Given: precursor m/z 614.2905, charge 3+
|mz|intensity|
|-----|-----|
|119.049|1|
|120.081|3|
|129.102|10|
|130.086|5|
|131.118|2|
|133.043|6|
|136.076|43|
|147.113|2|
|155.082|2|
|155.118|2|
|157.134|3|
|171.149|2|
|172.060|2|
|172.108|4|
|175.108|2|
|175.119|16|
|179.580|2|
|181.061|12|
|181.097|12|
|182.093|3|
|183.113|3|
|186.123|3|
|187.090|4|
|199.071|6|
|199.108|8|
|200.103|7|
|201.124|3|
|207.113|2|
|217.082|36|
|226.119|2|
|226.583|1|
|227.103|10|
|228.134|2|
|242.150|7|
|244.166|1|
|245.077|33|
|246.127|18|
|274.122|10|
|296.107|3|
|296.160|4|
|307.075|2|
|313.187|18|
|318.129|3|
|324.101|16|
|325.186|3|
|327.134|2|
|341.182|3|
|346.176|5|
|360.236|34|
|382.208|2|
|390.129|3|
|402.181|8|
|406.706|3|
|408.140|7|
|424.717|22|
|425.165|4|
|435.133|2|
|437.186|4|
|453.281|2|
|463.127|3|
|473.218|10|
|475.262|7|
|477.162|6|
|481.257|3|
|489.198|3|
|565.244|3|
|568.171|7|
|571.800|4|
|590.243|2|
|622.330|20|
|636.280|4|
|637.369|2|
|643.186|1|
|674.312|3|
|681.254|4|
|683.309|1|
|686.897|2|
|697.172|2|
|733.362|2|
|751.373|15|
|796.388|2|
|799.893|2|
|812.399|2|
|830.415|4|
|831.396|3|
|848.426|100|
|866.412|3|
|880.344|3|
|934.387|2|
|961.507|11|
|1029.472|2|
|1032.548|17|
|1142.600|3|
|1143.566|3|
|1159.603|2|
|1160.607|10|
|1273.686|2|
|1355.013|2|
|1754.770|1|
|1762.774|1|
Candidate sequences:
- DEYC[Carbamidomethyl]IQALPEFDGKR - 0.99
Modified residues: carbamidomethylation on C4; Molecular formula: C80H121N21O27S; Precursor mass error: +1.9 ppm; Bond coverage: 12 of 14; Protein: Endoplasmin (HSP90B1, P14625); Taxon: Homo sapiens; Order taken from the database: D1-E2, G13-K14
Peak labels:
- 120.081: F immonium
- 133.043: C(cam) immonium
- 136.076: Y immonium
- 172.108: y3-NH3++
- 175.119: y1
- 186.123: internal-GK
- 199.108: internal-PE-CO
- 200.103: internal-QA
- 217.082: a2
- 227.103: internal-PE
- 242.150: internal-IQ
- 245.077: b2
- 246.127: internal-C[Carbamidomethyl]I-CO
- 274.122: internal-C[Carbamidomethyl]I
- 296.107: internal-YC[Carbamidomethyl]-CO
- 313.187: internal-IQA
- 324.101: internal-YC[Carbamidomethyl]
- 360.236: y3
- 390.129: b3-H2O
- 402.181: internal-C[Carbamidomethyl]IQ
- 408.140: b3
- 424.717: y7++
- 437.186: internal-YC[Carbamidomethyl]I
- 473.218: internal-C[Carbamidomethyl]IQA
- 475.262: y4
- 481.257: y8++
- 489.198: internal-PEFD
- 565.244: internal-YC[Carbamidomethyl]IQ
- 568.171: b4
- 571.800: y10-H2O++
- 622.330: y5
- 674.312: internal-PEFDGK
- 681.254: b5
- 733.362: y6-H2O
- 751.373: y6
- 830.415: y7-H2O
- 831.396: y7-NH3
- 848.426: y7
- 880.344: b7
- 961.507: y8
- 1032.548: y9
- 1142.600: y10-H2O
- 1160.607: y10
- 1273.686: y11

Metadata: Sample organism: Homo sapiens. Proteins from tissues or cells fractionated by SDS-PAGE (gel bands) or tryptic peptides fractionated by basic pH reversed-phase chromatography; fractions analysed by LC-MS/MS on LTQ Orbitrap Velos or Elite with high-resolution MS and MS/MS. Sample details: clinical group: histologically normal; time: adult; material: gallbladder; extract: basic reversed-phase peptide fractionation; method: basic reversed-phase fractionation, LTQ Orbitrap Elite; fraction: 05. Fragmentation method: HCD.